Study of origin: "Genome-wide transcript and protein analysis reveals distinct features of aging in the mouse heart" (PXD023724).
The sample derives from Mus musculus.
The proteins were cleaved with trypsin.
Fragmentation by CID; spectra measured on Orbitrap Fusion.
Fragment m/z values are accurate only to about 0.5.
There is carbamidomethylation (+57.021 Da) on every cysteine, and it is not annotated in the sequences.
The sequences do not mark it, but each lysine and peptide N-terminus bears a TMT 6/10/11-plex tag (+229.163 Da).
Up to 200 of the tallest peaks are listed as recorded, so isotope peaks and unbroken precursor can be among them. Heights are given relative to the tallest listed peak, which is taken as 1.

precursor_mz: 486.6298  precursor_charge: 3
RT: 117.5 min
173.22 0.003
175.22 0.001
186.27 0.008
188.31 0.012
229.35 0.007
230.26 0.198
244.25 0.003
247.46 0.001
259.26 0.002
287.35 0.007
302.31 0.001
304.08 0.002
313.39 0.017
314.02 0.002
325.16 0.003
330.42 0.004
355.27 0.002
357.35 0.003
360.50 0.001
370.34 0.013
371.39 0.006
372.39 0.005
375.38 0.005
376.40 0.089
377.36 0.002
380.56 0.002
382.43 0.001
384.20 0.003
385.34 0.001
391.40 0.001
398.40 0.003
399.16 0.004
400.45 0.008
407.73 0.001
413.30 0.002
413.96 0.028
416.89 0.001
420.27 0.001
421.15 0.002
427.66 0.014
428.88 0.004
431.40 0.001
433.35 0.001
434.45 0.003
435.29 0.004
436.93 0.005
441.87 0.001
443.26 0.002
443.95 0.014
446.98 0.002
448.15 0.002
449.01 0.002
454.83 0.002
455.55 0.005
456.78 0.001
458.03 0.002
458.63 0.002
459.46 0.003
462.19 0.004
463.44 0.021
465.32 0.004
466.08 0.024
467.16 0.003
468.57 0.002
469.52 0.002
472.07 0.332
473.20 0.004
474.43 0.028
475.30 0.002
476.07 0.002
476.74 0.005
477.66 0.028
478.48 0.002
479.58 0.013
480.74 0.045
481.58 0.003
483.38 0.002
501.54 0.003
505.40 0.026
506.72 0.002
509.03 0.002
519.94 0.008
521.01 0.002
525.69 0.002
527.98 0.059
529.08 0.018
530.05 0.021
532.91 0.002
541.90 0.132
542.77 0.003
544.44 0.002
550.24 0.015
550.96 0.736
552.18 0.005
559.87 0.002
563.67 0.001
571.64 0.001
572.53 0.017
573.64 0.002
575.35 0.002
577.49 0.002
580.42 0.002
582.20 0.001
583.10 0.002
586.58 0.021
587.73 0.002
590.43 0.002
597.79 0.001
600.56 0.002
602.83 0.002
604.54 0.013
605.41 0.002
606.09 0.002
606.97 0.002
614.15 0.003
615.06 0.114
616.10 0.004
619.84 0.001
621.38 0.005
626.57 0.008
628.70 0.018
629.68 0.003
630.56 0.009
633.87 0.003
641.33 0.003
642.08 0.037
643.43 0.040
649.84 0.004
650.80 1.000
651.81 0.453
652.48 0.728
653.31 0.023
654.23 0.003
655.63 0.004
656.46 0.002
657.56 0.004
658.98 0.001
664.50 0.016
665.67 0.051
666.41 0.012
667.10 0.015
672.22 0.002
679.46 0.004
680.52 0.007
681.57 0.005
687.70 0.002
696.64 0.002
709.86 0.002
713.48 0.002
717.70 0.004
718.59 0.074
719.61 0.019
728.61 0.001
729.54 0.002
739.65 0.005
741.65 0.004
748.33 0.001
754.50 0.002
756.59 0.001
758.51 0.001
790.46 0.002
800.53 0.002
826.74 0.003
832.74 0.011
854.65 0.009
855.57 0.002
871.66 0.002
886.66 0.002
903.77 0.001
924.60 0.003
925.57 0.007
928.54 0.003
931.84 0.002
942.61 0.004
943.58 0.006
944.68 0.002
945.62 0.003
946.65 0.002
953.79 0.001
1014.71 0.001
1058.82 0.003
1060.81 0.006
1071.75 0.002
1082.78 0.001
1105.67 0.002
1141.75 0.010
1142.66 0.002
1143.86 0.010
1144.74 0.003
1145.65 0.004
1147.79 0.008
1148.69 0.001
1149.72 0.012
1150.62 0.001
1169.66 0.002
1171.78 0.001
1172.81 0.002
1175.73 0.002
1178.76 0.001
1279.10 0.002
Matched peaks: 376.40 y1, 530.05 y7++, 586.58 y8++, 541.90 b8++, 480.74 parent-H2O+++, 377.36 y1 isotope
Interpretation: GITAFIVEK with a sodium ion in place of a proton (+21.982 Da); the site is not settled
Estimated probability: 0.40